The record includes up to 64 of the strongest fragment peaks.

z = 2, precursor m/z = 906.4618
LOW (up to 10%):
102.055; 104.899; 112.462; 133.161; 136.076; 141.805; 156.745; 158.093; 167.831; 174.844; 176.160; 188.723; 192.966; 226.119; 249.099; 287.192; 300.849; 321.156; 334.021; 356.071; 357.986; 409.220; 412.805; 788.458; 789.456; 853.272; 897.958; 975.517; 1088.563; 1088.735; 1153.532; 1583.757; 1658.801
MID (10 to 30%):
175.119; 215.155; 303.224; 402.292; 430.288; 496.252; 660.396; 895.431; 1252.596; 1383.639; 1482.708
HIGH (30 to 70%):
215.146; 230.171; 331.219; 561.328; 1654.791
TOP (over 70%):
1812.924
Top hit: [TMT6plex]-TVMVQEGNVESAYR
Assignment confidence: 99%
PTMs: a TMT 6/10/11-plex tag on the N-terminus | Calculated mass: 1810.9086 Da | Mass error: +0.2 ppm | Bonds covered: 10 of 13 | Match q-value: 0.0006 | Protein: Small ribosomal subunit protein bS21m (MRPS21, P82921) | Location: 11-24 | Precursor neutral mass: 1810.909 Da | Residues whose order the peaks leave open: G7-N8, V9-E10, A12-Y13
Annotation:
102.055 → immonium E
136.076 → immonium Y
158.093 → y1-NH3+
175.119 → y1+
230.171 → whole tag
303.224 → a1+
321.156 → y2-NH3+
331.219 → b1+
402.292 → a2+
409.220 → y3+
430.288 → b2+
496.252 → y4+
561.328 → b3+
660.396 → b4+
788.458 → b5+
895.431 → y8+
897.958 → prec-NH3++
1088.563 → b8+

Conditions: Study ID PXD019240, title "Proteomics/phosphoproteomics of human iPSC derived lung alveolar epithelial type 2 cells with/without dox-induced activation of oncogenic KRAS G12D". Organism: Homo sapiens. Enzyme: trypsin. The instrument used was Q Exactive HF-X. Note that fragments of known charge are reported as if singly charged.